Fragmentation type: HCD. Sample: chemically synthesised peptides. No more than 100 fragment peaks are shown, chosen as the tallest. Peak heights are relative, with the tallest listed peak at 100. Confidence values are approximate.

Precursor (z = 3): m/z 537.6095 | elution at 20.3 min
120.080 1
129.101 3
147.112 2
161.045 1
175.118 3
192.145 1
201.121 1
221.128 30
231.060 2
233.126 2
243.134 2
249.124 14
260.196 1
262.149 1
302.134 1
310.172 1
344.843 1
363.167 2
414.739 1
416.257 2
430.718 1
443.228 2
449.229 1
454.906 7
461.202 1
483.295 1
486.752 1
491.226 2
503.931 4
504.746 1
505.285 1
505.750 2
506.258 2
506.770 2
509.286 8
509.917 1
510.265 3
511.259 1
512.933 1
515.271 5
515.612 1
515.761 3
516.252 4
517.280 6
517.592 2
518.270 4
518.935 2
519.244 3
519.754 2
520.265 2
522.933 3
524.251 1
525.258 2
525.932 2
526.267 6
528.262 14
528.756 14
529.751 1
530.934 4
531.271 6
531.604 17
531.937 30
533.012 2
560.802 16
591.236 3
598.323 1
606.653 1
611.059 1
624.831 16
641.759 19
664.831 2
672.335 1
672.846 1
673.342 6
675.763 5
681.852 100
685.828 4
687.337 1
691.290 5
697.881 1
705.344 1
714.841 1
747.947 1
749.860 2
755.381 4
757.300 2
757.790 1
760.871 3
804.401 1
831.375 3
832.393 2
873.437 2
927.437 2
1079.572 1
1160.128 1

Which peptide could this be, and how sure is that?
TFNQSSDLLRHHR
Confidence: 0.99

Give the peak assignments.
| m/z | ion |
|---|---|
| 120.080 | imm F |
| 175.118 | y1 |
| 221.128 | a2 |
| 249.124 | b2 |
| 363.167 | b3 |
| 416.257 | y6^2+ |
| 449.229 | y3 |
| 454.906 | y11^3+ |
| 491.226 | b4 |
| 517.280 | y8^2+ |
| 531.604 | precursor-H2O^3+ |
| 531.937 | precursor-NH3^3+ |
| 560.802 | y9^2+ |
| 624.831 | y10^2+ |
| 672.846 | y11-H2O^2+ |
| 673.342 | y11-NH3^2+ |
| 681.852 | y11^2+ |
| 755.381 | y12^2+ |